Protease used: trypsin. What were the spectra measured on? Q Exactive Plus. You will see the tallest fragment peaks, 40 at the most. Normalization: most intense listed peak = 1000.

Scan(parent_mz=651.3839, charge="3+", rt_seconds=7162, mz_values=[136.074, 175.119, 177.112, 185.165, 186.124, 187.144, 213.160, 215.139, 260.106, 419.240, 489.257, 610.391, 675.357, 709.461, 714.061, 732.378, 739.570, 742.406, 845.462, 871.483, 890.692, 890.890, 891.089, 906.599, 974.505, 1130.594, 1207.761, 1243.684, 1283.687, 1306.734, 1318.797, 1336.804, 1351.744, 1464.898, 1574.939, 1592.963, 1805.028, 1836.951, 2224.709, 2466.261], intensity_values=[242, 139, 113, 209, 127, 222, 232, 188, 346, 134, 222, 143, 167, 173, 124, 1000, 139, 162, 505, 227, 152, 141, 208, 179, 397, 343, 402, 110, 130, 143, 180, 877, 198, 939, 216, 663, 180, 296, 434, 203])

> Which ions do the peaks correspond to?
{"y1 +R": 175.119, "y3 +WQ": 489.257, "y5 +SV": 675.357, "y6 +G": 732.378, "y7 +L": 845.462, "y8 +E": 974.505, "y10 +GV": 1130.594, "y11 +I": 1243.684, "b2 +LV": 213.160, "b7": 610.391, "b8 +V": 709.461, "a2": 185.165}

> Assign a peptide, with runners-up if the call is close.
{"LVVIGAGVIGVELGSVWQR": 0.99}

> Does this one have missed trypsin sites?
No, none.

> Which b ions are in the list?
b2, b7 and b8.